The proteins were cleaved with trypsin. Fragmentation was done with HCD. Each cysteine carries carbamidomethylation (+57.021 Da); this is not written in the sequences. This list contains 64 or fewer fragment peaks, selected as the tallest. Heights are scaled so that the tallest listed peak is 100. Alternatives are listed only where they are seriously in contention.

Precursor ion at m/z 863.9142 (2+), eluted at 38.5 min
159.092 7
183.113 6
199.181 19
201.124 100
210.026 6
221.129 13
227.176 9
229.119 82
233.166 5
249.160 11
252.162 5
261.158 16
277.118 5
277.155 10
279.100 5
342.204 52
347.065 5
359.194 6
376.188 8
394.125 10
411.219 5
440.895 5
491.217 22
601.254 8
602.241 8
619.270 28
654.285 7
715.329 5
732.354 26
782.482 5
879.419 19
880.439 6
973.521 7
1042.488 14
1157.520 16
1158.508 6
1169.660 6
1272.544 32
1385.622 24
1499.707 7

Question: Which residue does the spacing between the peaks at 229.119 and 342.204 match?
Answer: Measured gap 113.085 versus residue mass 113.084: a match to leucine or isoleucine (L/I).

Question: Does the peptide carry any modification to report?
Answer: No modifications to list.

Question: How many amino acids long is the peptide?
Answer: Length: 14 residues.

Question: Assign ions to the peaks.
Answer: 201.124 is a2 | 229.119 is b2 | 342.204 is b3 | 1272.544 is y10 | 619.270 is y5 | 732.354 is y6 | 1385.622 is y11 | 491.217 is y4 | 879.419 is y7 | 199.181 is internal IL-CO | 1157.520 is y9 | 261.158 is y2 | 1042.488 is y8 | 394.125 is internal DDY | 227.176 is internal IL | 601.254 is y5-H2O | 376.188 is y3 | 602.241 is y5-NH3 | 715.329 is y6-NH3 | 279.100 is internal DY

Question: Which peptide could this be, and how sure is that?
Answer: DILLDDYFLQDDNK
How sure: 0.99

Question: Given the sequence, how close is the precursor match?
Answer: Calculated m/z 863.9121 implies an error of +2.4 ppm.

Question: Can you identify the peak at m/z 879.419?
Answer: m/z 879.419 is labelled y7, which refers to the last 7 residues (FLQDDNK), charge 1+.